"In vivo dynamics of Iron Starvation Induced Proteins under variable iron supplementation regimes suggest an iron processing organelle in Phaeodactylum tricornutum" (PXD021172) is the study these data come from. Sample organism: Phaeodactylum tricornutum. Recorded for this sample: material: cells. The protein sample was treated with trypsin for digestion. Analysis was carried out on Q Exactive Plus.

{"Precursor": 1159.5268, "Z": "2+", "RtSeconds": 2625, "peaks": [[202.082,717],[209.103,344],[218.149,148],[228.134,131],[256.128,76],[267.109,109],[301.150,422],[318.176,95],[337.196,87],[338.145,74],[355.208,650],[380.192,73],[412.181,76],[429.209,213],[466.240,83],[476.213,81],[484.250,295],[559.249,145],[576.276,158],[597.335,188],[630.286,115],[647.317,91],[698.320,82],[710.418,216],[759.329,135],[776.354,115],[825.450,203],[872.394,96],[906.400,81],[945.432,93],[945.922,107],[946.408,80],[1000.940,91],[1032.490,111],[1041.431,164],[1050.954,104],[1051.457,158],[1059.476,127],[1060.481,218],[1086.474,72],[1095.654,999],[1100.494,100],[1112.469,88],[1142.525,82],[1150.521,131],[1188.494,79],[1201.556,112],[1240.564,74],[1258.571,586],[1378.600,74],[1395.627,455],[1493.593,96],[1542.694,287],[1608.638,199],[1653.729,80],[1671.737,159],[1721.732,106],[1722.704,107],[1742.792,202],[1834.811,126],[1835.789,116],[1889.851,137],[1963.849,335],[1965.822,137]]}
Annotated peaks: b2+ (202.082), HA internal (209.103), y2+ (218.149), VQ internal (228.134), EH internal (267.109), b3+ (301.150), y3-H2O+ (337.196), EHA internal (338.145), y3+ (355.208), LEH internal (380.192), b4-NH3+ (412.181), b4+ (429.209), y4-H2O+ (466.240), QFAE internal (476.213), y4+ (484.250), b10++ (559.249), b5+ (576.276), y5+ (597.335), b6-NH3+ (630.286), b6+ (647.317), y12++ (698.320), y6+ (710.418), b7-NH3+ (759.329), b7+ (776.354), y7+ (825.450), b8-NH3+ (906.400), y16++ (945.432), y17-NH3++ (1000.940), a9+ (1032.490), b18++ (1050.954), b18++ isotope (1051.457), b9+ (1060.481), b19++ (1086.474), y9+ (1100.494), parent-H2O++ (1150.521), y10+ (1201.556), y11-H2O+ (1240.564), y11+ (1258.571), y12+ (1395.627), b13+ (1493.593), y13+ (1542.694), b14+ (1608.638), y14-H2O+ (1653.729), y14+ (1671.737), b15+ (1721.732), y15+ (1742.792), b16+ (1834.811), y16+ (1889.851), b17+ (1963.849)
Leading candidate: SNVQFAEFHGTC[Carbamidomethyl]DDILEHAK
P(correct): 0.99
Molecular formula: C100H148N28O34S
Calculated monoisotopic mass: 2317.0433 Da
Precursor mass error: -1.9 ppm
Explained intensity: 79%
Bond coverage: 17 of 19
Taxon: Phaeodactylum tricornutum
Stretches of unproven order: S1-N2, C12-D13